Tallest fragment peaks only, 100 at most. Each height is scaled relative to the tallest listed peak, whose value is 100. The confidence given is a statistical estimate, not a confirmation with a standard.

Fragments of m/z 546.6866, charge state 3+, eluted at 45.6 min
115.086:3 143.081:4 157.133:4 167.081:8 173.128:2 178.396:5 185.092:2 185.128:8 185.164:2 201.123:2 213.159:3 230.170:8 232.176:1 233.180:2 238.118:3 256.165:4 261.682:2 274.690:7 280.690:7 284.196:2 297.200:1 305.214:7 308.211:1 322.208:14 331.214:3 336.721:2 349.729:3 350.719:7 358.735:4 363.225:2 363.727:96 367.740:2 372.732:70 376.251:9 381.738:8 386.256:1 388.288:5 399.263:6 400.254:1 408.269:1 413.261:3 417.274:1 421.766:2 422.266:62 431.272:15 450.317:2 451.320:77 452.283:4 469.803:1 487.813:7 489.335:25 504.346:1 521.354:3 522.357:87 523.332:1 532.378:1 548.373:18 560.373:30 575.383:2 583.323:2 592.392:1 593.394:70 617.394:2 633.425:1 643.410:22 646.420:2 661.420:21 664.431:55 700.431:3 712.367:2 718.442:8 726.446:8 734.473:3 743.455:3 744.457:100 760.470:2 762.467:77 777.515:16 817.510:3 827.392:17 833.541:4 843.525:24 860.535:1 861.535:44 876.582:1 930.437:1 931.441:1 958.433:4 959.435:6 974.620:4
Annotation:
y1	451.32
y2	522.36
y2²⁺	261.68
y3	593.39
y3²⁺	297.20
y4	664.43
y5	777.52
y6	876.58
b1	376.25
b2	489.34
b3	560.37
b4	661.42
b5	762.47
b6	861.54
b7	974.62
y2-H2O	504.35
y3-H2O	575.38
y4-H2O	646.42
b4-H2O	643.41
b5-H2O	744.46
b6-H2O	843.53
a3	532.38
a4	633.43
a5	734.47
a6	833.54
int AA-CO	115.09
int AA	143.08
int LA-CO	157.13
int TV-CO	173.13
int LA	185.13
int VL-CO	185.16
int TV	201.12
int VL	213.16
int LAA	256.17
int VLA	284.20
tag ion	305.21
Interpretation: [TMTpro]-ALATTVLAAAK[TMTpro] - confident
Mods: a TMTpro tag on the N-terminus and a TMTpro tag on K11
Molecular formula: C62[13C]14H134N14[15N]4O20
Calculated monoisotopic mass: 1637.0373 Da
Precursor mass error: +0.4 ppm
Cleavages seen: 10 of 10
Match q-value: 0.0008
Protein match: Flavohemoprotein (YHB1, P39676)
Specificity: one end was not made by the enzyme

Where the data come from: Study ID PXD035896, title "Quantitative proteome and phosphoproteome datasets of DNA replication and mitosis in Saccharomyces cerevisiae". Sample organism: Saccharomyces cerevisiae. The sample: strain: W303; material: cells; genotype: wild type; medium: YEPD (yeast extract, peptone, glucose); method: TMT isobaric labelling. Digestion enzyme: trypsin. Fragmentation technique: HCD.